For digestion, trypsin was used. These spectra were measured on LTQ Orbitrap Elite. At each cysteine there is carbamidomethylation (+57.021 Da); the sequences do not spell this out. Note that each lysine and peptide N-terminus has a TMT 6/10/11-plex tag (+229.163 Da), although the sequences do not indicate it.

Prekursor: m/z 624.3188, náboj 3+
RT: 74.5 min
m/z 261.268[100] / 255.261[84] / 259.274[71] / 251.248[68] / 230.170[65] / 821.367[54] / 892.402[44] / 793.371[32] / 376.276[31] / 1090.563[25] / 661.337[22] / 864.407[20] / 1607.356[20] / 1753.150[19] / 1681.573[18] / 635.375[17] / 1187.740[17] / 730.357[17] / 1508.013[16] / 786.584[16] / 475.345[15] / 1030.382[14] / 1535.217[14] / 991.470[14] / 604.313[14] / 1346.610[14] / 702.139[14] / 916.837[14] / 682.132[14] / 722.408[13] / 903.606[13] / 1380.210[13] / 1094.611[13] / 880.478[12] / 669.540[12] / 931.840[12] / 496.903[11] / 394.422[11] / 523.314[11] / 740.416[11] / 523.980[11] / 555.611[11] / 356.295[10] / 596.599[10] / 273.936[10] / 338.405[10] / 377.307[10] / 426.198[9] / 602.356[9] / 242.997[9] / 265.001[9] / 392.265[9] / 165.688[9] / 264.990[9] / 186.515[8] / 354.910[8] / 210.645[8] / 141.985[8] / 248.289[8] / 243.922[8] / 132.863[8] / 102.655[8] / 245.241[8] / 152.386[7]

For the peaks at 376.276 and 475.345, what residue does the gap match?
The gap comes to 99.069. The residue that fits is valine (V), residue mass 99.068.

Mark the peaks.
376.276	y1
475.345	y2
635.375	y3
722.408	y4
880.478	y6
604.313	b4
661.337	b5
821.367	b6
892.402	b7
991.470	b8
793.371	a6
864.407	a7
230.170	whole tag

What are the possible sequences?
ASTDGCAVGTSCVK (near certain, 99%)

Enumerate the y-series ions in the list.
y1, y2, y3, y4 and y6.

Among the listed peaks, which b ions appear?
b4, b5, b6, b7 and b8.

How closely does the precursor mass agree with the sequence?
Calculated m/z: 624.3183; error: +0.8 ppm.